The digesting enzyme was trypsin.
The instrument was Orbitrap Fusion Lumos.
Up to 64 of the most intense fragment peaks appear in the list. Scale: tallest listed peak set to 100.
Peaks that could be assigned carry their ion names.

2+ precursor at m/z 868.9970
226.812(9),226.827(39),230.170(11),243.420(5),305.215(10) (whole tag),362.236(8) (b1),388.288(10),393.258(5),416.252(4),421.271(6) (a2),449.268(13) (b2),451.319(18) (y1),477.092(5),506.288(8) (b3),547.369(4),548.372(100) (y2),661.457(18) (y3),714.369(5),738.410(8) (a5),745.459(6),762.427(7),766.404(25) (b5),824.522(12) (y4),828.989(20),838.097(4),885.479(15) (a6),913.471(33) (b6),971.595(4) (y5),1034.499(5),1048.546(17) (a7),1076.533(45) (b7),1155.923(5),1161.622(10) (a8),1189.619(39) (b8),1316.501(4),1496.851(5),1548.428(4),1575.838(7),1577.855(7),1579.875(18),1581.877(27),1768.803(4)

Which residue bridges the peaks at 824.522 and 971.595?
The gap amounts to 147.073; the matching residue is phenylalanine (F) at residue mass 147.068.

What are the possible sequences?
(tmtpro)-GSGPYFYLPK(tmtpro)
Probability: 0.99

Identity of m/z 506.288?
Ion: b3. m/z: 506.288. Corresponds to the first 3 residues (GSG), charge 1+.

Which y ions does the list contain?
y1, y2, y3, y4 and y5.

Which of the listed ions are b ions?
b1, b2, b3, b5, b6, b7 and b8.